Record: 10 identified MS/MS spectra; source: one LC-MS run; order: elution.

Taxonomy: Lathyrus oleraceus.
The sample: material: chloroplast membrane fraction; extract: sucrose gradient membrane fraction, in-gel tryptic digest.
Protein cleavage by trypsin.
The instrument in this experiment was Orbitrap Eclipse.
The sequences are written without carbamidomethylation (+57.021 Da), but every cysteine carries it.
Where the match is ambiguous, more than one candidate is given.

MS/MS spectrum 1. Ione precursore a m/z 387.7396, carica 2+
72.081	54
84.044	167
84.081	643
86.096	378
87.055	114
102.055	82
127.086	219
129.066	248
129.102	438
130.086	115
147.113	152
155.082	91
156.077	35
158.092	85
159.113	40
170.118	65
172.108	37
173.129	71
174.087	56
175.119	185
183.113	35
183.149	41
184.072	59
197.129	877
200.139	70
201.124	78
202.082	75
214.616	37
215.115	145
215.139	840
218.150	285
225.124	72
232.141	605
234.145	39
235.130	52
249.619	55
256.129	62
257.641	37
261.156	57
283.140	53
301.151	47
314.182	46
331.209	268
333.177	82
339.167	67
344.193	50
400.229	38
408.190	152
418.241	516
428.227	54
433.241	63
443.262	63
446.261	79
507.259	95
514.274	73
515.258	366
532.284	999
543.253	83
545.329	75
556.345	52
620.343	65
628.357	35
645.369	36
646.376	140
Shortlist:
- KTVLDAK | 90%
Molecular formula: C34H63N9O11
Share of listed intensity explained: 25%
Bond coverage: 6 of 6
Organism: Pisum sativum
Annotated peaks: 72.081 = imm(V), 84.081 = imm(K-NH3), 86.096 = imm(L/I), 129.102 = y1-H2O, 130.086 = y1-NH3, 147.113 = y1, 200.139 = y2-H2O, 201.124 = y2-NH3, 218.150 = y2, 333.177 = y3, 446.261 = y4, 545.329 = y5, 646.376 = y6

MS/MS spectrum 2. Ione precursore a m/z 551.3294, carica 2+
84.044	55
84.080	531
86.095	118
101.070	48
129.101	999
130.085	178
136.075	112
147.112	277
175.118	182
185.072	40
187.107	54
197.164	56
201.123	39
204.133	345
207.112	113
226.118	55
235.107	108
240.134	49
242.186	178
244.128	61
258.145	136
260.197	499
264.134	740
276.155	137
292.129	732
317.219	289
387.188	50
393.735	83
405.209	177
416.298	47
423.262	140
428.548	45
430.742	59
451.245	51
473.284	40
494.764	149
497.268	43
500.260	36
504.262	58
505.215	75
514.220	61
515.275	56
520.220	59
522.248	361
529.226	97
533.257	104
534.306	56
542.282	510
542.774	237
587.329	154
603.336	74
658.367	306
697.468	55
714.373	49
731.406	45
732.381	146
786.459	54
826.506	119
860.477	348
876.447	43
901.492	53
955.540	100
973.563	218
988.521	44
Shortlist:
- KLKEVVEEK | 99%
Molecular formula: C49H88N12O16
Share of listed intensity explained: 37%
Bond coverage: 8 of 8
Organism: Pisum sativum
Annotated peaks: 84.044 = imm(E-H2O), 84.080 = imm(K-NH3), 86.095 = imm(L/I), 129.101 = y1-H2O, 130.085 = y1-NH3, 147.112 = y1, 242.186 = b2, 244.128 = y4-NH3^2+, 258.145 = y2-H2O, 276.155 = y2, 387.188 = y3-H2O, 430.742 = y7^2+, 504.262 = y4, 603.336 = y5, 697.468 = b6, 714.373 = y6-H2O, 732.381 = y6, 826.506 = b7, 860.477 = y7, 955.540 = b8, 973.563 = y8

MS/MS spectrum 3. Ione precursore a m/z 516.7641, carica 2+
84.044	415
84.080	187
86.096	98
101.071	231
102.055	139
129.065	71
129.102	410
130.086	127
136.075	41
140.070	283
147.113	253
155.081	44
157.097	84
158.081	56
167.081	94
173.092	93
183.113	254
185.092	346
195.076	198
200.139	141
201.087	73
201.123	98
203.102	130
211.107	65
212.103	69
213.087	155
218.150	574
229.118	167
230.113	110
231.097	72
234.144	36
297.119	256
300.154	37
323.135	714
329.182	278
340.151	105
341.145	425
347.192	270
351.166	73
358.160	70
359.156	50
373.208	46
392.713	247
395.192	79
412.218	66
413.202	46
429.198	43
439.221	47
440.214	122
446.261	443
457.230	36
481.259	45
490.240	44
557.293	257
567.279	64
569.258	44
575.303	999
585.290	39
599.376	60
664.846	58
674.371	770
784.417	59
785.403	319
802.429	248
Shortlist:
- ETQVEVEAK | 99%
Molecular formula: C43H73N11O18
Share of listed intensity explained: 72%
Bond coverage: 7 of 8
Organism: Pisum sativum
Annotated peaks: 84.044 = imm(E-H2O), 84.080 = imm(K-NH3), 101.071 = imm(Q), 102.055 = a1, 129.102 = y1-H2O, 130.086 = y1-NH3, 147.113 = y1, 173.092 = internal-EA-CO, 200.139 = y2-H2O, 201.087 = internal-EA, 201.123 = y2-NH3, 203.102 = a2, 211.107 = internal-VE-H2O, 212.103 = internal-TQ-H2O, 213.087 = b2-H2O, 218.150 = y2, 229.118 = internal-VE, 230.113 = internal-TQ, 231.097 = b2, 300.154 = internal-VEA, 329.182 = y3-H2O, 340.151 = internal-EVE-H2O, 341.145 = b3-H2O, 347.192 = y3, 358.160 = internal-EVE, 359.156 = b3, 392.713 = y7-H2O^2+, 429.198 = internal-EVEA, 440.214 = b4-H2O, 446.261 = y4, 457.230 = internal-VEVE, 557.293 = y5-H2O, 569.258 = b5-H2O, 575.303 = y5, 674.371 = y6, 784.417 = y7-H2O, 785.403 = y7-NH3, 802.429 = y7

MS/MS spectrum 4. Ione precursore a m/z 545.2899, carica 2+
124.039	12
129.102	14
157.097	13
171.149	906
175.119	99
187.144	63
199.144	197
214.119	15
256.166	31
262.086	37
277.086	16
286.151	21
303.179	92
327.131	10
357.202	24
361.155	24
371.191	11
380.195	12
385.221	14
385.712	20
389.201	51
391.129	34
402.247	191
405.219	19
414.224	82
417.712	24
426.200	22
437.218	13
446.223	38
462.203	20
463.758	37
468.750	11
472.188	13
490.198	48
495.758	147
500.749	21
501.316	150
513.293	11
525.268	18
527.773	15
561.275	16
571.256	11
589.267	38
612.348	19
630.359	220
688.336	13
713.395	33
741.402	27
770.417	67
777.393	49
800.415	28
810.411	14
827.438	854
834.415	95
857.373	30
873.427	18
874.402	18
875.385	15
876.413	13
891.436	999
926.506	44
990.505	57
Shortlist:
- VVGGM[Oxidation]EVVQR | 99%
Molecular formula: C45H80N14O15S
Share of listed intensity explained: 92%
Bond coverage: 9 of 9
Organism: Pisum sativum
Annotated peaks: 129.102 = internal-VG-CO, 157.097 = internal-VG, 171.149 = a2, 175.119 = y1, 199.144 = b2, 214.119 = internal-VGG, 256.166 = b3, 262.086 = internal-GGM[Oxidation], 277.086 = internal-M[Oxidation]E, 286.151 = y2-NH3, 303.179 = y2, 357.202 = y6-CH4SO^2+, 361.155 = internal-VGGM[Oxidation], 380.195 = y6-H2O^2+, 385.221 = y3-NH3, 385.712 = y7-CH4SO^2+, 389.201 = y6^2+, 391.129 = internal-GGM[Oxidation]E, 402.247 = y3, 414.224 = y8-CH4SO^2+, 417.712 = y7^2+, 437.218 = y8-H2O^2+, 446.223 = y8^2+, 463.758 = y9-CH4SO^2+, 495.758 = y9^2+, 501.316 = y4, 513.293 = p-CH4SO^2+, 525.268 = b6-CH4SO, 561.275 = a6, 571.256 = b6-H2O, 589.267 = b6, 612.348 = y5-H2O, 630.359 = y5, 688.336 = b7, 713.395 = y6-CH4SO, 770.417 = y7-CH4SO, 777.393 = y6, 827.438 = y8-CH4SO, 834.415 = y7, 873.427 = y8-H2O, 891.436 = y8, 926.506 = y9-CH4SO, 990.505 = y9

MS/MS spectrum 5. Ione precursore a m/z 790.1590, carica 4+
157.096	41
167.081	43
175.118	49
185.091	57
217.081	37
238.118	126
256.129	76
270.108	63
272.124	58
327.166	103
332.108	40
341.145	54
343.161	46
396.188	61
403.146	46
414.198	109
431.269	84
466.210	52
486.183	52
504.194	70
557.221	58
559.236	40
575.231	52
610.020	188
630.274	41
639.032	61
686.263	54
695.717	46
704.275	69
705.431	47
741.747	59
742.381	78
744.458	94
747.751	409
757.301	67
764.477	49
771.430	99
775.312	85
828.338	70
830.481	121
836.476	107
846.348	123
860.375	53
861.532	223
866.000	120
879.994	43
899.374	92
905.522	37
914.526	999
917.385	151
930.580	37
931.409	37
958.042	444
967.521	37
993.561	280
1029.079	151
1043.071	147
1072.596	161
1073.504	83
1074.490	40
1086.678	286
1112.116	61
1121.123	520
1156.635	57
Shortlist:
- ASEDTAEAAAPSAASPAGDTATKPKPPPIGPKR | 99%
Molecular formula: C135H221N39O48
Share of listed intensity explained: 86%
Bond coverage: 19 of 32
Organism: Pisum sativum
Annotated peaks: 157.096 = internal-PS-CO, 167.081 = internal-PS-H2O, 175.118 = y1, 185.091 = internal-PS, 217.081 = internal-SE, 238.118 = internal-APS-H2O, 256.129 = internal-APS, 270.108 = b3-H2O, 272.124 = internal-AEA, 327.166 = internal-AAPS, 332.108 = internal-SED, 341.145 = internal-PAGD, 343.161 = internal-AEAA, 403.146 = b4, 414.198 = internal-PSAAS, 431.269 = y8^2+, 486.183 = b5-H2O, 504.194 = b5, 557.221 = b6-H2O, 575.231 = b6, 610.020 = y18^3+, 639.032 = y19^3+, 686.263 = b7-H2O, 704.275 = b7, 744.458 = y14^2+, 747.751 = y23^3+, 757.301 = b8-H2O, 764.477 = y7, 771.430 = y24^3+, 775.312 = b8, 828.338 = b9-H2O, 830.481 = y16^2+, 846.348 = b9, 861.532 = y8, 866.000 = y17^2+, 899.374 = b10-H2O, 905.522 = y18-H2O^2+, 914.526 = y18^2+, 917.385 = b10, 958.042 = y19^2+, 993.561 = y20^2+, 1029.079 = y21^2+, 1072.596 = y22^2+, 1086.678 = y10, 1112.116 = y23-H2O^2+, 1121.123 = y23^2+, 1156.635 = y24^2+

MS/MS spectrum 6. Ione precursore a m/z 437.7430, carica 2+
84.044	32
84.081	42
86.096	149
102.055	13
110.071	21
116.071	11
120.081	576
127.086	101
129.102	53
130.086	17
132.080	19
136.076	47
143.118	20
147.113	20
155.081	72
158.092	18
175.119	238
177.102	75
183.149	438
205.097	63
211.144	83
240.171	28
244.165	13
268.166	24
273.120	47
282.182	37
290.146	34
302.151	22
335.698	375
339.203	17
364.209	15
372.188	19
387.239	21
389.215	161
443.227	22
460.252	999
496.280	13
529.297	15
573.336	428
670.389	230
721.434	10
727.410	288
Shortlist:
- FGPIAVDR | 99%
Molecular formula: C40H63N11O11
Share of listed intensity explained: 92%
Bond coverage: 7 of 7
Organism: Pisum sativum
Annotated peaks: 86.096 = imm(L/I), 120.081 = imm(F), 127.086 = internal-GP-CO, 155.081 = internal-GP, 158.092 = y1-NH3, 175.119 = y1, 177.102 = a2, 183.149 = internal-PI-CO, 205.097 = b2, 211.144 = internal-PI, 268.166 = internal-GPI, 273.120 = y2-NH3, 282.182 = internal-PIA, 290.146 = y2, 302.151 = b3, 335.698 = y6^2+, 339.203 = internal-GPIA, 364.209 = y7^2+, 372.188 = y3-NH3, 389.215 = y3, 443.227 = y4-NH3, 460.252 = y4, 496.280 = internal-PIAVD, 573.336 = y5, 670.389 = y6, 727.410 = y7

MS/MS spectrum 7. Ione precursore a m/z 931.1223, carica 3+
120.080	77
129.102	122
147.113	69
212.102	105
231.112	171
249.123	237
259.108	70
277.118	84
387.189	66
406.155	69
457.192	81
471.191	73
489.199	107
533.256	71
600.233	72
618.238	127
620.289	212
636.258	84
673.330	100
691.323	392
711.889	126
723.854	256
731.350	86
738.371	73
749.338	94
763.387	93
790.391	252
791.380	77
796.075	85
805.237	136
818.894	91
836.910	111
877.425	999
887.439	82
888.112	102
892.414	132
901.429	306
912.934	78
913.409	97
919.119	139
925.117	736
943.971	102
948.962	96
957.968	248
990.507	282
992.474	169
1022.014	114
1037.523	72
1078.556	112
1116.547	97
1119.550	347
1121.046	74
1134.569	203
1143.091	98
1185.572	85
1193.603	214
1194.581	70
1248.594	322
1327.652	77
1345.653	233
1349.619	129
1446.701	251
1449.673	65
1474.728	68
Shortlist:
- EFETELKKEPNPTEEISVASEQEK | 99%
Molecular formula: C120H191N29O47
Share of listed intensity explained: 83%
Bond coverage: 19 of 23
Annotated peaks: 120.080 = imm(F), 129.102 = y1-H2O, 147.113 = y1, 212.102 = internal-PN, 249.123 = a2, 259.108 = b2-H2O, 277.118 = b2, 387.189 = y3-NH3, 406.155 = b3, 457.192 = internal-PTEE, 489.199 = b4-H2O, 533.256 = y4, 618.238 = b5-H2O, 620.289 = y5, 636.258 = b5, 673.330 = b11^2+, 691.323 = y6, 723.854 = y13^2+, 749.338 = b6, 763.387 = b13-H2O^2+, 790.391 = y7, 796.075 = y21^3+, 836.910 = b14^2+, 877.425 = b7, 888.112 = y23^3+, 892.414 = b15-H2O^2+, 901.429 = b15^2+, 925.117 = p-H2O^3+, 948.962 = b16-H2O^2+, 957.968 = b16^2+, 990.507 = y9, 992.474 = b17-H2O^2+, 1022.014 = y18^2+, 1078.556 = y19^2+, 1116.547 = b9-H2O, 1119.550 = y10, 1121.046 = b20-H2O^2+, 1134.569 = b9, 1143.091 = y20^2+, 1185.572 = b21-H2O^2+, 1193.603 = y21^2+, 1194.581 = b21^2+, 1248.594 = y11, 1327.652 = b11-H2O, 1345.653 = b11, 1446.701 = y13

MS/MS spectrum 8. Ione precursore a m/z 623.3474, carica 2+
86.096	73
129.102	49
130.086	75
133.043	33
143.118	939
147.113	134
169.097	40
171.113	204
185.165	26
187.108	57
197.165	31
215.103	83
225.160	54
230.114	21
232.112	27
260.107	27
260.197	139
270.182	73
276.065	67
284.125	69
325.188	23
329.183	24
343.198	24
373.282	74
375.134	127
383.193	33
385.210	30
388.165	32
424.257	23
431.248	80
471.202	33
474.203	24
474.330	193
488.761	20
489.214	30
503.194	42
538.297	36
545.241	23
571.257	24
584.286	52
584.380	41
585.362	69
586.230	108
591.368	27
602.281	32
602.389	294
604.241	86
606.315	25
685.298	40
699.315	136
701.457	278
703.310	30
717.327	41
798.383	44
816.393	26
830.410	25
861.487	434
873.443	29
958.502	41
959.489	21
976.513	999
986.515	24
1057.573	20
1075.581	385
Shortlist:
- GIVDCVQTIIK | 99%
Molecular formula: C54H96N14O17S
Share of listed intensity explained: 83%
Bond coverage: 9 of 10
Organism: Pisum sativum
Annotated peaks: 86.096 = imm(L/I), 129.102 = y1-H2O, 130.086 = y1-NH3, 133.043 = imm(C(cam)), 143.118 = a2, 147.113 = y1, 171.113 = b2, 187.108 = internal-VD-CO, 215.103 = internal-VD, 230.114 = internal-QT, 232.112 = internal-CV-CO, 260.107 = internal-CV, 260.197 = y2, 270.182 = b3, 276.065 = internal-DC, 325.188 = internal-QTI-H2O, 329.183 = internal-VQT, 343.198 = internal-QTI, 373.282 = y3, 375.134 = internal-VDC, 385.210 = b4, 388.165 = internal-CVQ, 431.248 = y7^2+, 474.203 = internal-VDCV, 474.330 = y4, 488.761 = y8^2+, 489.214 = internal-CVQT, 503.194 = internal-DCVQ, 538.297 = y9^2+, 545.241 = b5, 584.380 = y5-H2O, 585.362 = y5-NH3, 602.389 = y5, 701.457 = y6, 861.487 = y7, 958.502 = y8-H2O, 959.489 = y8-NH3, 976.513 = y8, 1057.573 = y9-H2O, 1075.581 = y9

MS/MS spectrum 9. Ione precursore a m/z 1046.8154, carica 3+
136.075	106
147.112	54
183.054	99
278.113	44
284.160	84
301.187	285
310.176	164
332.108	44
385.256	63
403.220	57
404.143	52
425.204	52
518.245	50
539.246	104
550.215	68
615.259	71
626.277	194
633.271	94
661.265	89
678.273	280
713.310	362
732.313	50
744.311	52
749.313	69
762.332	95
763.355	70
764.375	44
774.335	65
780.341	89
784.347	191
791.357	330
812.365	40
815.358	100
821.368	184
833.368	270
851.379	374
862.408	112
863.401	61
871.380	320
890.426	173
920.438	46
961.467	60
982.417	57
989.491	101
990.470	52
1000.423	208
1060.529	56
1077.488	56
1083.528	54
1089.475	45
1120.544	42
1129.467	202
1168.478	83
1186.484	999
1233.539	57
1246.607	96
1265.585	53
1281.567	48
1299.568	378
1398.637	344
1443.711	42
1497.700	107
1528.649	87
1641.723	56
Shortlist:
- TSLTDDFAPESSYNLVVLGEESASSNDYK | 99%
Molecular formula: C135H204N32O54
Share of listed intensity explained: 68%
Bond coverage: 20 of 28
Organism: Pisum sativum
Annotated peaks: 136.075 = imm(Y), 147.112 = y1, 278.113 = internal-YN, 284.160 = b3-H2O, 310.176 = y2, 332.108 = internal-TDD, 403.220 = b4, 404.143 = internal-SSND, 425.204 = y3, 518.245 = b5, 539.246 = y4, 615.259 = b6-H2O, 626.277 = y5, 633.271 = b6, 678.273 = internal-PESSYN, 713.310 = y6, 762.332 = b7-H2O, 780.341 = b7, 784.347 = y7, 833.368 = b8-H2O, 851.379 = b8, 871.380 = y8, 982.417 = y9-H2O, 1000.423 = y9, 1129.467 = y10, 1168.478 = y11-H2O, 1186.484 = y11, 1233.539 = b12-H2O, 1281.567 = y12-H2O, 1299.568 = y12, 1398.637 = y13, 1497.700 = y14, 1528.649 = b14, 1641.723 = b15

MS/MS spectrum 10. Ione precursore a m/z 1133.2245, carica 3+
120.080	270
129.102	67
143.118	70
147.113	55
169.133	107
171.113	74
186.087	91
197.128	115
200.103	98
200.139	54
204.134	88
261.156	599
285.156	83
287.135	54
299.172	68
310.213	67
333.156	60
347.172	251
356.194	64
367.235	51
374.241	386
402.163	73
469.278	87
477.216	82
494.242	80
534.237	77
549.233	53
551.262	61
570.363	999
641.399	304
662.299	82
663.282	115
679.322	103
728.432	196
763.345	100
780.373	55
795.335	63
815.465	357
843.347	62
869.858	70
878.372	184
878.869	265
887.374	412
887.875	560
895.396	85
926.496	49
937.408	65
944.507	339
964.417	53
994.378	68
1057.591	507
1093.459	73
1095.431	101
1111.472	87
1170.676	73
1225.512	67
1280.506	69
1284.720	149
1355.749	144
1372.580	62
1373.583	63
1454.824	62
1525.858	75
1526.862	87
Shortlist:
- QAFFGQTDSEGGFDTNAVAVANILESSAPVIGGK | 99%
Molecular formula: C149H229N39O52
Share of listed intensity explained: 78%
Bond coverage: 25 of 33
Annotated peaks: 120.080 = imm(F), 129.102 = y1-H2O, 143.118 = internal-AV-CO, 147.113 = y1, 169.133 = internal-PV-CO, 171.113 = internal-AV, 186.087 = internal-GQ, 197.128 = internal-PV, 200.103 = b2, 204.134 = y2, 261.156 = y3, 285.156 = internal-NAV, 287.135 = internal-GQT, 299.172 = internal-ANI, 310.213 = internal-PVI, 333.156 = internal-FGQ, 347.172 = b3, 356.194 = internal-NAVA, 367.235 = internal-PVIG, 374.241 = y4, 402.163 = internal-GQTD, 477.216 = b4-NH3, 494.242 = b4, 534.237 = b5-NH3, 551.262 = b5, 570.363 = y6, 641.399 = y7, 662.299 = b6-NH3, 679.322 = b6, 728.432 = y8, 763.345 = b7-NH3, 780.373 = b7, 815.465 = y9, 878.372 = b8-NH3, 895.396 = b8, 926.496 = y10-H2O, 944.507 = y10, 964.417 = b9-H2O, 1057.591 = y11, 1093.459 = b10-H2O, 1111.472 = b10, 1170.676 = y12, 1225.512 = b12, 1284.720 = y13, 1355.749 = y14, 1372.580 = b13, 1373.583 = b13 M+1, 1454.824 = y15, 1525.858 = y16, 1526.862 = y16 M+1